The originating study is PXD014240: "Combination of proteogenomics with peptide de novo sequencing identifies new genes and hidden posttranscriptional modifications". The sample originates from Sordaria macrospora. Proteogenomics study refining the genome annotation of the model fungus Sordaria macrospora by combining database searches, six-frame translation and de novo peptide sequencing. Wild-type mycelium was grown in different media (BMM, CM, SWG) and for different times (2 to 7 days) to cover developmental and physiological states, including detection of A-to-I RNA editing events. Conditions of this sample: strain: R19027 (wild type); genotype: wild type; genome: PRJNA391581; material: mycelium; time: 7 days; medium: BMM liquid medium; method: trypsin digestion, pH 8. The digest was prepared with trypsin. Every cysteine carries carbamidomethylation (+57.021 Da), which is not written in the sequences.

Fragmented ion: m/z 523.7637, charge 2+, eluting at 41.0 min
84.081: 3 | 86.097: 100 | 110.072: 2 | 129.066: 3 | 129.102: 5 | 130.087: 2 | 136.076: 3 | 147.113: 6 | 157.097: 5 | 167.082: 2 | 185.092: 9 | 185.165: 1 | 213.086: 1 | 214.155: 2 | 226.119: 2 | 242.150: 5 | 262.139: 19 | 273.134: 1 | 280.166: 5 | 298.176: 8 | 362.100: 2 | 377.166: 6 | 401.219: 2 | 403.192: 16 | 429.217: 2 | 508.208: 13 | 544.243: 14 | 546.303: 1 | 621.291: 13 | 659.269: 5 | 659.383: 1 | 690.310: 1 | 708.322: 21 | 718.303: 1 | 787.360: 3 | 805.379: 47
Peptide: AGIPSIMDDK
ID confidence: almost certain, 99%
Formula: C44H75N11O16S | Monoisotopic mass: 1045.5114 Da | Intensity explained: 95% | Bond coverage: 8 of 9 | From protein: Glucose-methanol-choline oxidoreductase N-terminal domain-containing protein (SMACR_00180, A0A8S9A8V0) | Position in protein: 359-368 | Organism: Sordaria macrospora | Observed mass: 1045.513 Da | Residues whose order the peaks leave open: A1-G2
Peak annotations:
y1: 147.11
y2: 262.14
y3: 377.17
y4: 508.21
y5: 621.29
y6: 708.32
y7: 805.38
y7++: 403.19
b2: 129.07
b3: 242.15
y1-H2O: 129.10
y1-NH3: 130.09
y6-H2O: 690.31
y7-H2O: 787.36
a3: 214.16
internal PS-CO: 157.10
internal PS-H2O: 167.08
internal PS: 185.09
internal IPS-H2O: 280.17
internal IPS: 298.18
internal MDD: 362.10
internal PSIM: 429.22
internal PSIMD: 544.24
internal PSIMDD: 659.27
immonium K-NH3: 84.08
immonium L/I: 86.10